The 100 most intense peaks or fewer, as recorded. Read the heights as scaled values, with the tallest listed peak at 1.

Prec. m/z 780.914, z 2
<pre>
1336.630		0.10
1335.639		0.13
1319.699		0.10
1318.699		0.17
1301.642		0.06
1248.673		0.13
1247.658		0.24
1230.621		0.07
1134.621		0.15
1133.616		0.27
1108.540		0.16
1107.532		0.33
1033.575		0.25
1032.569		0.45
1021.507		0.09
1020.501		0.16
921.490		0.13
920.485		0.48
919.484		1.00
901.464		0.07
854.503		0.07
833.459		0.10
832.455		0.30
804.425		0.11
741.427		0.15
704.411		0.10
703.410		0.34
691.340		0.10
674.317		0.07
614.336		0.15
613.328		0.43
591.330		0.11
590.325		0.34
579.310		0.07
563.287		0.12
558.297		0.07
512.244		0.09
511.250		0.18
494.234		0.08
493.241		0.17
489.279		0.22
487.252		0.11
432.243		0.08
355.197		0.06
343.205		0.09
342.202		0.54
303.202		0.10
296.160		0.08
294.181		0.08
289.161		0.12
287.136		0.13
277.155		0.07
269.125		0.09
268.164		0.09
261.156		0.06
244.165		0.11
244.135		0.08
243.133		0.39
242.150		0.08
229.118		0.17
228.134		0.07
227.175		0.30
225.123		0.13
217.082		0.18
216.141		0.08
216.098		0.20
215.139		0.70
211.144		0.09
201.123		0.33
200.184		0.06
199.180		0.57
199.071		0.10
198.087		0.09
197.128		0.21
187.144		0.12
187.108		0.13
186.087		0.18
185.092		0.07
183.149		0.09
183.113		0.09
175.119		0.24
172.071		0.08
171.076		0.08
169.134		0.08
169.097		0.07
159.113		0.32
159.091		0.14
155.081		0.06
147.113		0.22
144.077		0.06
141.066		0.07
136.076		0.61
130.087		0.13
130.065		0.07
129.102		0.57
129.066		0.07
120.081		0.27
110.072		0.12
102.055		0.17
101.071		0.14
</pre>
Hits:
- ELANTLSELTSLNR (99%)
PTMs: none; Matched intensity: 41%; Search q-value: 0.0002; From protein: Acetyl-CoA carboxylase, isoform A (Acc, A1Z784); Precursor neutral mass: 1559.813 Da; Order not fixed by the main ion series: E1-L2, S11-L12
Annotation:
919.484: y8+
215.139: a2+
920.485: y8+ isotope
1032.569: y9+
243.133: b2+
703.410: y6+
590.325: y5+
832.455: y7+
1133.616: y10+
1033.575: y9+ isotope
175.119: y1+
1247.658: y11+
489.279: y4+
511.250: b5-H2O+
102.055: a1+
1318.699: y12+
1134.621: y10+ isotope
287.136: internal ANT
225.123: b2-H2O+
1248.673: y11+ isotope
921.490: y8+ 2nd isotope
289.161: y2+
591.330: y5+ isotope
833.459: y7+ isotope
704.411: y6+ isotope
1319.699: y12+ isotope
269.125: internal ANT-H2O
296.160: b3-H2O+
216.141: a2+ isotope
244.135: b2+ isotope
1230.621: y11-NH3+

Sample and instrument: The sample material stems from Drosophila melanogaster. Digestion of the proteins employed trypsin. Spectra from Q Exactive, fragmentation method HCD.